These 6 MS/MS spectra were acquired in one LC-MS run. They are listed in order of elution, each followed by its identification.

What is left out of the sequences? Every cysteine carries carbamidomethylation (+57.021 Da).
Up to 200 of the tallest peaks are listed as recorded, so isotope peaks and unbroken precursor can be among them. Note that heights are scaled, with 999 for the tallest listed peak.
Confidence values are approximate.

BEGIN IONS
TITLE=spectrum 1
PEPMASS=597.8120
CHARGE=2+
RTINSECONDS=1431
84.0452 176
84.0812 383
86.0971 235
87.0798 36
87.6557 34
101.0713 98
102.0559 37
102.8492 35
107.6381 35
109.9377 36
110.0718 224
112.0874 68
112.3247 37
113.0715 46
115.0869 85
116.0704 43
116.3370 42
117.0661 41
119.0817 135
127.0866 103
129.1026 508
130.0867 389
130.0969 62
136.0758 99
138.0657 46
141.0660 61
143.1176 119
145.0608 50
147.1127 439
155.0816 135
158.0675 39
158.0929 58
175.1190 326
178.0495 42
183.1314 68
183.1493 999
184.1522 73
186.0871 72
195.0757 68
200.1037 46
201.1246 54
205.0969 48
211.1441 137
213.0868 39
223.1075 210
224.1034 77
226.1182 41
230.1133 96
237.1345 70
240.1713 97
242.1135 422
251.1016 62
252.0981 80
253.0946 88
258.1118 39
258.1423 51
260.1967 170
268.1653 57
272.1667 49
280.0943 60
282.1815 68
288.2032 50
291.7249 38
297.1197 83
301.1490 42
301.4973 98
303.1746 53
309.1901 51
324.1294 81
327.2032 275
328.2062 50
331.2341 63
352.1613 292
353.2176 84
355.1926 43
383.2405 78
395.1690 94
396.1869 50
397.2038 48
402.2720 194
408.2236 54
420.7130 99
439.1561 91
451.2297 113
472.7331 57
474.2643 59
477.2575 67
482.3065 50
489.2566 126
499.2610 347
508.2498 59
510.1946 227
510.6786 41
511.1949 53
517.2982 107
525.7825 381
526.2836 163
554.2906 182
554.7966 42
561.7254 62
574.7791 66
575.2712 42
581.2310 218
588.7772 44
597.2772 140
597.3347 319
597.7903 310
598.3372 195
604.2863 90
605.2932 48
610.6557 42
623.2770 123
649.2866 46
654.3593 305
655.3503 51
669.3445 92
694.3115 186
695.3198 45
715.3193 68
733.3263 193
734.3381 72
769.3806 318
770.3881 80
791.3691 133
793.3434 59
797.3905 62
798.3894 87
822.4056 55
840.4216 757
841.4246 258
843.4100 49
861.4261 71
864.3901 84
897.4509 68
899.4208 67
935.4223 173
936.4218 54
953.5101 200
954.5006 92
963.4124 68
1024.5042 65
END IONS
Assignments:
- 147.11: y_1+ +K
- 260.20: y_2+ +L
- 331.23: y_3+ +A
- 402.27: y_4+ +A
- 517.30: y_5+ +D
- 654.36: y_6+ +H
- 769.38: y_7+ +D
- 840.42: y_8+ +A
- 420.71: y_8++
- 953.51: y_9+ +I
- 477.26: y_9++
- 525.78: y_10++ +P
- 554.29: y_11++ +G
- 145.06: b_2+ +SG
- 242.11: b_3+ +P
- 793.34: b_8+
- 864.39: b_9+ +A
- 935.42: b_10+ +A
- 129.10: y_1-H2O+
- 130.09: y_1-NH3+
- 822.41: y_8-H2O+
- 224.10: b_3-H2O+
- 408.22: b_5-H2O+
- 117.07: a_2+
- 268.17: GPI internal
- 282.18: PIA internal
- 324.13: ADH internal
- 395.17: HDAA internal
- 439.16: ADHD internal
- 84.08: imm K-NH3
- 86.10: imm L/I
- 110.07: imm H
- 526.28: y_10++ iso1
- 554.80: y_11++ iso1
- 770.39: y_7+ iso1
- 841.42: y_8+ iso1
- 936.42: b_10+ iso1
Proposed peptide: SGPIADHDAALK (99%)
Molecular formula: C51H83N15O18; Mass error: +4.5 ppm; Bonds covered: 11 of 11; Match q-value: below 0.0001; Species: Streptomyces peucetius; Measured neutral mass: 1193.609 Da; Order not fixed by the main ion series: none

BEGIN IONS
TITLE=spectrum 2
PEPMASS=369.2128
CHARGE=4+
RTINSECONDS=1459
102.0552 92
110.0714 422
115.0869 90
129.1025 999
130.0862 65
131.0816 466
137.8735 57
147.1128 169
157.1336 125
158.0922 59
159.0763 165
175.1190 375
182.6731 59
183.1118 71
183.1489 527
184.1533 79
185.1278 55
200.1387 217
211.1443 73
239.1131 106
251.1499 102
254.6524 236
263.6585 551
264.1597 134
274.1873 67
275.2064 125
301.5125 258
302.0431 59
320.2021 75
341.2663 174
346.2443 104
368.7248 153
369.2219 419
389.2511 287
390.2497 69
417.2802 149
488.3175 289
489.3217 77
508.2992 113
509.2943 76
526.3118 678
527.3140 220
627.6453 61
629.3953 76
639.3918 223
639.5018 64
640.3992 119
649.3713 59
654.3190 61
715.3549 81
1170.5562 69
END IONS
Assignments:
- 147.11: y_1+ +K
- 275.21: y_2+ +K
- 346.24: y_3+ +A
- 417.28: y_4+ +A
- 488.32: y_5+ +A
- 159.08: b_2+ +SA
- 129.10: y_1-H2O+
- 130.09: y_1-NH3+
- 649.37: y_13-H2O++
- 131.08: a_2+
- 102.06: imm E
- 489.32: y_5+ iso1
Proposed peptide: SATKVDAEAIAAAKK (90%)
Molecular formula: C63H112N18O22; Mass error: +1.5 ppm; Bonds covered: 6 of 14; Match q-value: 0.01; Species: Streptomyces peucetius; Measured neutral mass: 1472.822 Da; Order not fixed by the main ion series: S1-A2, T3-I10

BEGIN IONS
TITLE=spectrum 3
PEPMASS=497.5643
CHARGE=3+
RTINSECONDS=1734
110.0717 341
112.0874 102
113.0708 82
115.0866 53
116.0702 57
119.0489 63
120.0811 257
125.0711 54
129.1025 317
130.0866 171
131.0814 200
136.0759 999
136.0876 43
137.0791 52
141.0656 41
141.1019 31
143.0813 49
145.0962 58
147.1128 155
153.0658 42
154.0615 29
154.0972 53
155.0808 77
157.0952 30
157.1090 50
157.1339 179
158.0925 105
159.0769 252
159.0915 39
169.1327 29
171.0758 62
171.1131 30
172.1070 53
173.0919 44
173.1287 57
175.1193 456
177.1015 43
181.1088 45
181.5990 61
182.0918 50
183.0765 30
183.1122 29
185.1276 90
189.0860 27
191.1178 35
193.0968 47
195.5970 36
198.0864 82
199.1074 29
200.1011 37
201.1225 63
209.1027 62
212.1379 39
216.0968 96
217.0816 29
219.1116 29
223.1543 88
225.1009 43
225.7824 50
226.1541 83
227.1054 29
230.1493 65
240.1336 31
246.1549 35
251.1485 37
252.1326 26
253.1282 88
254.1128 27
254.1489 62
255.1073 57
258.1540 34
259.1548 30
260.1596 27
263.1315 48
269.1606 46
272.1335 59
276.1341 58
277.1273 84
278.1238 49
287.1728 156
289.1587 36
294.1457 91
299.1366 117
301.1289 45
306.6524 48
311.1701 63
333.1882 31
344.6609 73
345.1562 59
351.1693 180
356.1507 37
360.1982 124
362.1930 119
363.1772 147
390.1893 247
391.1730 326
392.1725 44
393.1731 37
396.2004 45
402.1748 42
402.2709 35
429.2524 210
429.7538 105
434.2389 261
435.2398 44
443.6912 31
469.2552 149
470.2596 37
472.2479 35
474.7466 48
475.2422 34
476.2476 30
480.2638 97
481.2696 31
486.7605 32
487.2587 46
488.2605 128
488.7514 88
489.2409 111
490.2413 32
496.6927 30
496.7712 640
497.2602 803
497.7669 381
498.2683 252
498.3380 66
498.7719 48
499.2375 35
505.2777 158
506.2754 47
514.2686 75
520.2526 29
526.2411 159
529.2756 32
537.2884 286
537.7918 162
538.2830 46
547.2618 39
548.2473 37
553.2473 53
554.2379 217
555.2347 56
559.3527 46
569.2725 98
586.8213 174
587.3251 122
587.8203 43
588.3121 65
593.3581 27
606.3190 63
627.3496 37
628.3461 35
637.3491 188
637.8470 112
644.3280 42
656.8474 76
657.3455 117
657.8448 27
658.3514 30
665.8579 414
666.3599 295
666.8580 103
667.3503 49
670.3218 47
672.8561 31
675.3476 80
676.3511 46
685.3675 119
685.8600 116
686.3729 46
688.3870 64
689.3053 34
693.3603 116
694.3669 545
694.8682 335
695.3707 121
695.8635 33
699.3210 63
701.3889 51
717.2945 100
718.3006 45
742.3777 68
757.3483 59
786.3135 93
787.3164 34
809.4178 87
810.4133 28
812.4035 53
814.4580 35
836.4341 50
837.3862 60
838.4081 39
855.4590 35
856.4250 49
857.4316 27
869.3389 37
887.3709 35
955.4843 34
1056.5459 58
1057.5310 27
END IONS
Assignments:
- 147.11: y_1+ +K
- 294.15: y_2+ +M(ox)
- 351.17: y_3+ +G
- 569.27: y_5+ +AF
- 670.32: y_6+ +T
- 757.35: y_7+ +S
- 200.10: b_2+ +QA
- 129.10: y_1-H2O+
- 130.09: y_1-NH3+
- 230.15: y_2-CH4SO+
- 287.17: y_3-CH4SO+
- 434.24: y_4-CH4SO+
- 505.28: y_5-CH4SO+
- 606.32: y_6-CH4SO+
- 182.09: b_2-H2O+
- 183.08: b_2-NH3+
- 253.13: b_3-H2O+
- 254.11: b_3-NH3+
- 390.19: b_4-H2O+
- 391.17: b_4-NH3+
- 195.60: b_4-H2O++
- 553.25: b_5-H2O+
- 554.24: b_5-NH3+
- 277.13: b_5-H2O++
- 717.29: b_6-NH3+
- 402.17: b_7-H2O++
- 172.11: a_2+
- 276.13: AFG internal
- 110.07: imm H
- 120.08: imm F
- 136.08: imm Y
- 137.08: imm Y iso1
- 392.17: b_4-NH3+ iso1
- 435.24: y_4-CH4SO+ iso1
- 718.30: b_6-NH3+ iso1
Proposed peptide: QAAHYYSTAFGM(ox)K (99%)
Molecular formula: C67H95N17O20S; Mass error: +3.4 ppm; Bonds covered: 7 of 12; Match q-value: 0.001; Species: Streptomyces peucetius; Measured neutral mass: 1489.671 Da; Order not fixed by the main ion series: Q1-A2, A3-Y6, A9-F10
Likely also present: TGGTVTDRLVEANR/3 at m/z 496.93, with b_2+ 159.08, y_1+ 175.12, b_3+ 216.10, y_2+ 289.16, y_3+ 360.20, y_4+ 489.24, y_5+ 588.31, y_6+ 701.39

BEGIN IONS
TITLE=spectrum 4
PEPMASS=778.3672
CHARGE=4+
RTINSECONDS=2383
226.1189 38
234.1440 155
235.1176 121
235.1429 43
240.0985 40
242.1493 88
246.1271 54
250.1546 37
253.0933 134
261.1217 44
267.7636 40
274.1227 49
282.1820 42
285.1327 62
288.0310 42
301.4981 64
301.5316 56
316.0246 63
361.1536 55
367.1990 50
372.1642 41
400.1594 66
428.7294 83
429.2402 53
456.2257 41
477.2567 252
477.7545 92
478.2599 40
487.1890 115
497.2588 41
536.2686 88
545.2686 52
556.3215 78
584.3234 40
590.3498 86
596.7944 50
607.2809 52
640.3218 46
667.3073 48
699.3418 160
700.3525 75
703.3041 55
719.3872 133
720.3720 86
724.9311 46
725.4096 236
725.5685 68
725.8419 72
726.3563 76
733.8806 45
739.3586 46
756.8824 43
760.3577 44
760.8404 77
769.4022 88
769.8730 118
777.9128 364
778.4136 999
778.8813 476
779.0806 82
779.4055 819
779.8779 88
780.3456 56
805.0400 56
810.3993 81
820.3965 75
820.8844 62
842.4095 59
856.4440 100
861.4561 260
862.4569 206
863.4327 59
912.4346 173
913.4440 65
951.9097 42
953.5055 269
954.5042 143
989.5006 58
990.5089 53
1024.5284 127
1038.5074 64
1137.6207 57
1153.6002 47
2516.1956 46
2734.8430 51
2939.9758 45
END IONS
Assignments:
- 234.14: y_2+ +SK
- 590.35: y_6+
- 719.39: y_7+ +E
- 856.44: y_8+ +H
- 428.73: y_8++
- 953.51: y_9+ +P
- 477.26: y_9++
- 1024.53: y_10+ +A
- 1137.62: y_11+ +L
- 584.32: b_5+
- 699.34: b_6+ +D
- 951.91: b_17++
- 912.43: y_18-NH3++
- 282.18: b_3-H2O+
- 429.24: b_4-H2O+
- 556.32: a_5+
- 372.16: SFH internal
- 400.16: FHD internal
- 487.19: SFHD internal
- 607.28: PHEATA internal
- 477.75: y_9++ iso1
- 478.26: y_9++ iso2
- 954.50: y_9+ iso1
Proposed peptide: IVSFHDPEDDDSCKDAAALAPHEATALSK (90%)
Molecular formula: C132H204N36O49S; Mass error: +3.2 ppm; Bonds covered: 10 of 28; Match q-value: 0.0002; Measured neutral mass: 3109.440 Da; Order not fixed by the main ion series: I1-H5, P7-A17, A24-L27, S28-K29

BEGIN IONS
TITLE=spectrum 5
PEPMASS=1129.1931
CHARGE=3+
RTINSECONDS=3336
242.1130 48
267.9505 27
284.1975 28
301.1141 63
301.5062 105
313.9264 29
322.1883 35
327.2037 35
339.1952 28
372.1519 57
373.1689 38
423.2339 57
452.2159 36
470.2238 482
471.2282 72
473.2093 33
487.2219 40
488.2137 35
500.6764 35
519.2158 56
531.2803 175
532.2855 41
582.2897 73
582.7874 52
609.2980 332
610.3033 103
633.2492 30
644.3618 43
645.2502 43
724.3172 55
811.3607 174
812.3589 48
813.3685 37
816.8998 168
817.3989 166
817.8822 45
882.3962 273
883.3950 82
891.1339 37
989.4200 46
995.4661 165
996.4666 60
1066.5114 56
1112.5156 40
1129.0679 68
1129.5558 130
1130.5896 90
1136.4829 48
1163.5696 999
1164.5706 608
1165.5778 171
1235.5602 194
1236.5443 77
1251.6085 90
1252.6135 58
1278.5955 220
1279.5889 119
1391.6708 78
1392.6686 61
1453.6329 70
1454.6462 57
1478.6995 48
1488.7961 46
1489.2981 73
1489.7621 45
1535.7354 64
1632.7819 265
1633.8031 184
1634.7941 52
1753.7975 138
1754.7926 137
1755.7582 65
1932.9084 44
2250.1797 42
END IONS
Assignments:
- 322.19: y_2+ +FR
- 423.23: y_3+ +T
- 609.30: y_5+ +GE
- 724.32: y_6+ +D
- 811.36: y_7+ +S
- 882.40: y_8+ +A
- 995.47: y_9+ +L
- 1066.51: y_10+ +A
- 1163.57: y_11+ +P
- 582.29: y_11++
- 1278.60: y_12+ +D
- 1391.67: y_13+ +L
- 1478.70: y_14+ +S
- 1535.74: y_15+ +G
- 1632.78: y_16+ +P
- 816.90: y_16++
- 1932.91: y_20+
- 645.25: b_7+
- 989.42: b_10+ +KDT
- 1136.48: b_11+ +F
- 1235.56: b_12+ +V
- 1453.63: b_14+ +FA
- 1753.80: b_18+
- 242.11: PGS internal
- 301.11: GAGD internal
- 373.17: GSLD internal
- 470.22: PGSLD internal
- 471.23: PGSLD internal iso1
- 582.79: y_11++ iso1
- 610.30: y_5+ iso1
- 812.36: y_7+ iso1
- 813.37: y_7+ iso2
- 817.40: y_16++ iso1
- 883.40: y_8+ iso1
- 996.47: y_9+ iso1
- 1164.57: y_11+ iso1
- 1165.58: y_11+ iso2
- 1279.59: y_12+ iso1
- 1392.67: y_13+ iso1
- 1454.65: b_14+ iso1
- 1754.79: b_18+ iso1
Proposed peptide: DGDKGGDKDTFVFAGAGDPGSLDPALASDGETFR (99%)
Molecular formula: C145H217N39O55; Mass error: +5.7 ppm; Bonds covered: 19 of 33; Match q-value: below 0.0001; Measured neutral mass: 3384.557 Da; Order not fixed by the main ion series: D1-D7, K8-T10, F13-A14, G15-D18, G30-E31, F33-R34

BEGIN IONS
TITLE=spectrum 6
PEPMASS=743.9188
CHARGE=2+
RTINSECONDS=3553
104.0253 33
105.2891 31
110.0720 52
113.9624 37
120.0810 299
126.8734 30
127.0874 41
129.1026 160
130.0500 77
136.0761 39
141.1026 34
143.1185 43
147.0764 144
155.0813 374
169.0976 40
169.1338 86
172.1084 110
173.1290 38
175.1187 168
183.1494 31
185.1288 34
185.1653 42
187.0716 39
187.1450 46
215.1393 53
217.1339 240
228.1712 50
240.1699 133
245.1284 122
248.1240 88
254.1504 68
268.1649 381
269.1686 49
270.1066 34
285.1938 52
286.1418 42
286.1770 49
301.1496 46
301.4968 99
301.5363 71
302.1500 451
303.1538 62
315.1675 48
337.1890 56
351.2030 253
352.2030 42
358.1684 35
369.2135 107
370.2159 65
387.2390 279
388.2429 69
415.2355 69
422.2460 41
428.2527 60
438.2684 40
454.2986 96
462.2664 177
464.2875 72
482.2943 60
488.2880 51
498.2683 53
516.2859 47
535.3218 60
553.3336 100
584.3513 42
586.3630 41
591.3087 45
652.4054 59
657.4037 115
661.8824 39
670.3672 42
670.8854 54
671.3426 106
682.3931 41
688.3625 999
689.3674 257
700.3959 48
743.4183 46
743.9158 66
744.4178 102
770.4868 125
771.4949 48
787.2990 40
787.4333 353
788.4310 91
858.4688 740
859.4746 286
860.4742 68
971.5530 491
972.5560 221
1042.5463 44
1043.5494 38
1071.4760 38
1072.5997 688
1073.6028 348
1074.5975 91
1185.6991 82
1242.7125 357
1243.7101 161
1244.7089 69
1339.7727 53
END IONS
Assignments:
- 175.12: y_1+ +R
- 462.27: y_4+ +SSL
- 591.31: y_5+ +E
- 688.36: y_6+ +P
- 787.43: y_7+ +V
- 858.47: y_8+ +A
- 971.55: y_9+ +L
- 1072.60: y_10+ +T
- 1185.70: y_11+ +L
- 1242.71: y_12+ +G
- 1339.77: y_13+ +P
- 245.13: b_2+ +FP
- 302.15: b_3+ +G
- 415.24: b_4+ +L
- 516.29: b_5+ +T
- 700.40: b_7+ +LA
- 671.34: y_6-NH3+
- 498.27: b_5-H2O+
- 682.39: b_7-H2O+
- 217.13: a_2+
- 387.24: a_4+
- 488.29: a_5+
- 743.92: p++
- 127.09: PG-CO internal
- 155.08: PG internal
- 185.13: LA internal
- 187.15: LT-CO internal
- 215.14: LT internal
- 268.16: PGL internal
- 286.18: TLA internal
- 369.21: PGLT internal
- 482.29: PGLTL internal
- 553.33: PGLTLA internal
- 120.08: imm F
- 269.17: PGL internal iso1
- 303.15: b_3+ iso1
- 388.24: a_4+ iso1
- 689.37: y_6+ iso1
- 744.42: p++ iso1
- 788.43: y_7+ iso1
- 859.47: y_8+ iso1
- 860.47: y_8+ iso2
- 972.56: y_9+ iso1
- 1073.60: y_10+ iso1
- 1074.60: y_10+ iso2
- 1243.71: y_12+ iso1
- 1244.71: y_12+ iso2
Proposed peptide: FPGLTLAVPESSLR (99%)
Molecular formula: C68H111N17O20; Mass error: +2.6 ppm; Bonds covered: 11 of 13; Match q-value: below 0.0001; Measured neutral mass: 1485.823 Da; Order not fixed by the main ion series: S11-L13

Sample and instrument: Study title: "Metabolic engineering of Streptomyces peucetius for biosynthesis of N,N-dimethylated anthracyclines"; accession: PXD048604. Source organism: Streptomyces peucetius subsp. caesius. Biomass lysed in SDS buffer, chloroform-methanol precipitation, RapiGest, DTT/iodoacetamide, trypsin digestion, StageTip C18 desalting; nanoLC (HSS T3 C18) on Q Exactive HF, positive DDA, MaxQuant LFQ. enzyme=trypsin. Mass spectrometer Q Exactive HF, fragmentation HCD.